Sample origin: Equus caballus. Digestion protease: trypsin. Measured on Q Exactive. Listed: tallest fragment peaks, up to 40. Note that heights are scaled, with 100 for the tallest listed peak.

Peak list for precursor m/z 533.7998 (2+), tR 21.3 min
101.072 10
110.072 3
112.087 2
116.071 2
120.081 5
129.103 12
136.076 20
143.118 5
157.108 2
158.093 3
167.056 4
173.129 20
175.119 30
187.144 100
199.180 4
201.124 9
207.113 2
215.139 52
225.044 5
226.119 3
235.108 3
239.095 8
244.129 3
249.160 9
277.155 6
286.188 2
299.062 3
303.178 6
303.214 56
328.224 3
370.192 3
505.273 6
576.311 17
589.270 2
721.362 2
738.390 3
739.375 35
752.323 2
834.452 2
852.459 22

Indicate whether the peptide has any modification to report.
Modified: yes (deamidation on N7).

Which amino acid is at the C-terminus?
Residue: arginine (R).

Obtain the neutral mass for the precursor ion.
With 1.00728 as the proton mass, (m/z − 1.00728) × 2 = 1065.585 Da.

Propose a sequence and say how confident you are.
1. TLIYASN[+0.9840]KR	high, 99%

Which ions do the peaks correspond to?
112.087: imm. R-NH3, 136.076: imm. Y, 157.108: y1-H2O, 158.093: y1-NH3, 175.119: y1, 187.144: a2, 207.113: internal YA-CO, 215.139: b2, 235.108: internal YA, 244.129: internal N[+0.9840]K, 249.160: internal IY-CO, 277.155: internal IY, 286.188: y2-NH3, 303.214: y2, 328.224: b3, 370.192: y6++, 505.273: y4, 576.311: y5, 721.362: y6-H2O, 739.375: y6, 834.452: y7-H2O, 852.459: y7

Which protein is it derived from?
Immmunoglobulin lambda light chain variable region (IGL, A0A0A1E6K7), residues 64 to 72.

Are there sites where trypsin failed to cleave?
1 (after K8).

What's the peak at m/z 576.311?
Ion: y5. m/z: 576.311. Corresponds to the last 5 residues (ASNKR), charge 1+.